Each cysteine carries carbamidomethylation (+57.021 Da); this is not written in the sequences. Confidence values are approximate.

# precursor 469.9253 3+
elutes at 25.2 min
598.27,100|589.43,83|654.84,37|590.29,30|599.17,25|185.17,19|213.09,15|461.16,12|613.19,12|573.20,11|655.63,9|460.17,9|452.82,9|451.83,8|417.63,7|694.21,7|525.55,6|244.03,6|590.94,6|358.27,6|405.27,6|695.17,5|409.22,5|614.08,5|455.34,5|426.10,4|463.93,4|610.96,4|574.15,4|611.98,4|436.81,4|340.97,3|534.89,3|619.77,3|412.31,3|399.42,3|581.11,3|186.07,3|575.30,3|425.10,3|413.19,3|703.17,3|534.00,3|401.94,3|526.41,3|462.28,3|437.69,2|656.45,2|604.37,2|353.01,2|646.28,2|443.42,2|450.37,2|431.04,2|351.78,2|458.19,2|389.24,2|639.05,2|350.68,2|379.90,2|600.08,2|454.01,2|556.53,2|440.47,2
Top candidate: VIQQHVENEIAK 0.95
PTMs: none
Calculated mass: 1406.7518 Da
Mass error: +1.6 ppm
Share of listed intensity explained: 50%
Cleavages seen: 3 of 11
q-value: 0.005
Precursor neutral mass: 1406.754 Da
Order not shown by the fragments: Q3-N8, E9-K12
Assigned peaks: {"y4": 460.17, "y10^2": 598.27, "y11^2": 654.84, "b2": 213.09, "y8-H2O^2": 461.16, "a2": 185.17, "y10-H2O^2 or b5-NH3": 589.43}

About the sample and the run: Digestion was done with trypsin. Fragmentation by CID. Fragments were measured at unit resolution, so match them within 0.5 m/z.